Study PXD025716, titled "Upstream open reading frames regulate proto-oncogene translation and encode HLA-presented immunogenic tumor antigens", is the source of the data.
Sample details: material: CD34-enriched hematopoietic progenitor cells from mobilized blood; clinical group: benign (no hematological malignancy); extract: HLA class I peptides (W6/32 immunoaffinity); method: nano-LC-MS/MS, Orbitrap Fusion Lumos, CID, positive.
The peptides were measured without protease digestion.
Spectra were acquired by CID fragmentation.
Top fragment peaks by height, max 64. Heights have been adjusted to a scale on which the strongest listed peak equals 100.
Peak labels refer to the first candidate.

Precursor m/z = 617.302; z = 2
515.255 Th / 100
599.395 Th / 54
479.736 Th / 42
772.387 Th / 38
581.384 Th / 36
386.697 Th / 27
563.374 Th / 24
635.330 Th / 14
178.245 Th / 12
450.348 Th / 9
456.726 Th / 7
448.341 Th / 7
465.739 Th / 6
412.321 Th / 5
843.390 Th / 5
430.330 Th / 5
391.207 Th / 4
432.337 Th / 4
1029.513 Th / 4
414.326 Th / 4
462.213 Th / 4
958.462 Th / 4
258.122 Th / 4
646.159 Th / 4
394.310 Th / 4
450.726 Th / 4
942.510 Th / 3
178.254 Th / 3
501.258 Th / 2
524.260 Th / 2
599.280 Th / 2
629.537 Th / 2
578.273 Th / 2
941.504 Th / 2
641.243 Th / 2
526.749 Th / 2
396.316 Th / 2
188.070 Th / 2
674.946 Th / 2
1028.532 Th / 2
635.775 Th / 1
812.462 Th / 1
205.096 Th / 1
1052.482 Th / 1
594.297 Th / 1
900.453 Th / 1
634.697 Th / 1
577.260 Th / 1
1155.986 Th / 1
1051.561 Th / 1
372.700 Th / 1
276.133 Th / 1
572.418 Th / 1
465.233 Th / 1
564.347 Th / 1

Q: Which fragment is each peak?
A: 205.096 y1, 258.122 y2-H2O, 276.133 y2, 386.697 b6 2+, 391.207 b3, 462.213 y3, 479.736 b7 2+, 515.255 b8 2+, 635.330 b5, 772.387 b6, 843.390 y6, 958.462 b7, 1029.513 b8

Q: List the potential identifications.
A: RAYPFHWAW, probability 99%

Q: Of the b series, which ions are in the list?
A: b3, b5, b6, b7 and b8.

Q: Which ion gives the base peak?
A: m/z 515.255, ion b8 2+, the first 8 residues (RAYPFHWA), charge 2+.

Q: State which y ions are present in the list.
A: y1, y2, y3 and y6.

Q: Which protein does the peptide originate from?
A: Phosphatidylinositol 4-kinase type 2-beta (PI4K2B, Q8TCG2), residues 358 to 366.